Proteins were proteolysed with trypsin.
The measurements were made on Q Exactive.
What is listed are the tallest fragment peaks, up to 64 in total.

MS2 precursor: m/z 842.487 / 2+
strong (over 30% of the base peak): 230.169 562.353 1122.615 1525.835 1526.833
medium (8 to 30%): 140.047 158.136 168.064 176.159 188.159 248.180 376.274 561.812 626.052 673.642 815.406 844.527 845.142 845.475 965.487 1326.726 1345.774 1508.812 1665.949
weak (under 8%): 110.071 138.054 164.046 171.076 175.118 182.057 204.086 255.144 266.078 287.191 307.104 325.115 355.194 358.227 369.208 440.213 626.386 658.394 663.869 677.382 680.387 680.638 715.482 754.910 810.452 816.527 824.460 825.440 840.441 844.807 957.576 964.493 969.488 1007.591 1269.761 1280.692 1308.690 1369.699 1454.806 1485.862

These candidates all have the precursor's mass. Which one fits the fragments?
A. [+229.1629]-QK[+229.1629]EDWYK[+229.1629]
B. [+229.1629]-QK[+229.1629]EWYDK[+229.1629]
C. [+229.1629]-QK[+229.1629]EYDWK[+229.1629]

C, i.e. [+229.1629]-QK[+229.1629]EYDWK[+229.1629]. b and y ions that find a matching peak: 9 for A, 9 for B and 13 for C.

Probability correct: 0.99
What each peak is:
  230.169 cleaved tag
  358.227 b1
  376.274 y1
  561.812 b5++
  562.353 y2
  663.869 y6++
  677.382 y3
  715.482 b2
  816.527 a3
  840.441 y4
  844.527 b3
  969.488 y5
  1007.591 b4
  1122.615 b5
  1280.692 a6
  1308.690 b6